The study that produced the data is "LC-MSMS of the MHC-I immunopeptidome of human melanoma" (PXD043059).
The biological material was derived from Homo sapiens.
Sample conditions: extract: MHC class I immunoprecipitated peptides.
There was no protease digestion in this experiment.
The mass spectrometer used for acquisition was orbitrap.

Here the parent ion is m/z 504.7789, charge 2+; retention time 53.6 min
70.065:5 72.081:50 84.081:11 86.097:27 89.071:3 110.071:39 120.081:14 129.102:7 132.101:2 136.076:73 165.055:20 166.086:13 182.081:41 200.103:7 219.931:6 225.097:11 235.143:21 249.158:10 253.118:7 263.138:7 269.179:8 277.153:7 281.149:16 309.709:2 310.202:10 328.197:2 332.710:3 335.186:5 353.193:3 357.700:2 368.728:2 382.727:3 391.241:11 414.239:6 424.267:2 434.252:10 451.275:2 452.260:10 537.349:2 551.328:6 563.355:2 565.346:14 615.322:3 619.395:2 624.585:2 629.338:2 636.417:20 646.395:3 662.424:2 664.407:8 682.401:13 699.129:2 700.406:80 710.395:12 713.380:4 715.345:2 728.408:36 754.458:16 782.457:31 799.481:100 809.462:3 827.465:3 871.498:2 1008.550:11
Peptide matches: {"HSKVLYVY": "firm, 99%"}
Mods: none
Formula: C49H73N11O12
Bond coverage: 7 of 7
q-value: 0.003
Source protein: U3 small nucleolar RNA-associated protein 18 homolog (UTP18, Q9Y5J1)
Residues: 316-323
Species: Homo sapiens
Fragment assignments:
799.481	a7
136.076	Y immonium
72.081	V immonium
182.081	y1
110.071	H immonium
728.408	b6
86.097	L/I immonium
281.149	y2
565.346	b5
710.395	b6-H2O
84.081	K-NH3 immonium
225.097	b2
1008.550	p
434.252	b4-H2O
452.260	b4
249.158	internal LY-CO
277.153	internal LY
263.138	y2-H2O
414.239	b7^2
335.186	b3-H2O
827.465	b7
353.193	b3
809.462	b7-H2O
424.267	a4
871.498	y7
537.349	a5